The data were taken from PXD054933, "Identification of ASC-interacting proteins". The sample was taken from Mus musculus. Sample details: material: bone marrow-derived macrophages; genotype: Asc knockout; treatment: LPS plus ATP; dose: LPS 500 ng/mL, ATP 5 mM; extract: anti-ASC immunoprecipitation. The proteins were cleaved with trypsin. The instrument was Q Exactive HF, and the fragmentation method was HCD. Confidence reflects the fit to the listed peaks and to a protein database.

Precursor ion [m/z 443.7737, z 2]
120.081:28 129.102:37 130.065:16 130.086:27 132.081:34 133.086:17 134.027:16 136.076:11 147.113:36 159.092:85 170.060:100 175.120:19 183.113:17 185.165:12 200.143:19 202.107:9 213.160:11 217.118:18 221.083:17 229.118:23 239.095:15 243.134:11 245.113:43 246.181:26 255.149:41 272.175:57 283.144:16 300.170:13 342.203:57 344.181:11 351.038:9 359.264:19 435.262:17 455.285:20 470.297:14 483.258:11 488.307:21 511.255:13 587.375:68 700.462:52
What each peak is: {"147.113": "y(1)", "246.181": "y(2)", "359.264": "y(3)", "488.307": "y(4)", "587.375": "y(5)", "700.462": "y(6)", "300.170": "b(2)", "129.102": "y(1)-H2O", "130.086": "y(1)-NH3", "470.297": "y(4)-H2O", "272.175": "a(2)", "435.262": "precursor-NH3++", "185.165": "internal-LV-CO", "213.160": "internal-LV", "229.118": "internal-VE", "243.134": "internal-EL", "342.203": "internal-LVE", "455.285": "internal-LVEL", "159.092": "W immonium"}
Proposed peptides:
#1 WLVELVK	99%
Modifications: none | Precursor error: +0.5 ppm | Matched intensity: 56% | Backbone bonds with an ion: 6 of 6 | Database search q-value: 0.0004 | Protein's organism: Mus musculus | Measured neutral mass: 885.533 Da | Order not fixed by the main ion series: none